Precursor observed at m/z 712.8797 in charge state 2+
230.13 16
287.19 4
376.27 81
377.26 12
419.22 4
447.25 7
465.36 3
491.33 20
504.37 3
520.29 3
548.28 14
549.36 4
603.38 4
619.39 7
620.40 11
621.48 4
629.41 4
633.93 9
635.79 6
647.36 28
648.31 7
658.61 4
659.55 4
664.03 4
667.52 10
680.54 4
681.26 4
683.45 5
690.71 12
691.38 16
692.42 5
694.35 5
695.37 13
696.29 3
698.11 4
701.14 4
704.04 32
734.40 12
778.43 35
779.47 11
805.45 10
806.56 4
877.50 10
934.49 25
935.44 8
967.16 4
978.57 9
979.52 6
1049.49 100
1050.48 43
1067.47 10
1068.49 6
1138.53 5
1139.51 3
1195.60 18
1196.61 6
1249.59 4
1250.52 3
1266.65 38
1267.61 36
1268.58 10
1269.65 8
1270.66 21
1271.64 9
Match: [TMT6plex]-GC[Carbamidomethyl]TVSAEDK[TMT6plex]
Confidence in the match: high
Mods: a TMT 6/10/11-plex tag on the N-terminus, carbamidomethylation on C2 and a TMT 6/10/11-plex tag on K9; Formula: C53[13C]8H103N13[15N]2O21S; Precursor error: +4.6 ppm; Bond coverage: 8 of 8; From protein: Guanine nucleotide-binding protein G(i) subunit alpha-2 (GNAI2, P04899); Position in protein: 2-10; Species: Homo sapiens; Residues whose order the peaks leave open: none
Fragment annotation: 287.19 is b1, 376.27 is y1, 377.26 is y1+i, 419.22 is a2, 447.25 is b2, 491.33 is y2, 520.29 is a3, 548.28 is b3, 549.36 is b3+i, 603.38 is y3-NH3, 619.39 is a4, 620.40 is y3, 621.48 is y3+i, 629.41 is b4-H2O, 647.36 is b4, 648.31 is b4+i, 691.38 is y4, 692.42 is y4+i, 704.04 is precursor-H2O²⁺, 734.40 is b5, 778.43 is y5, 779.47 is y5+i, 805.45 is b6, 806.56 is b6+i, 877.50 is y6, 934.49 is b7, 935.44 is b7+i, 978.57 is y7, 979.52 is y7+i, 1049.49 is b8, 1050.48 is b8+i, 1138.53 is y8, 1139.51 is y8+i

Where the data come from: The sample originates from Homo sapiens. Proteins were proteolysed with trypsin. Fragment spectra were generated by CID and measured on Orbitrap Fusion. MS2 resolution: low (0.5 m/z tolerance).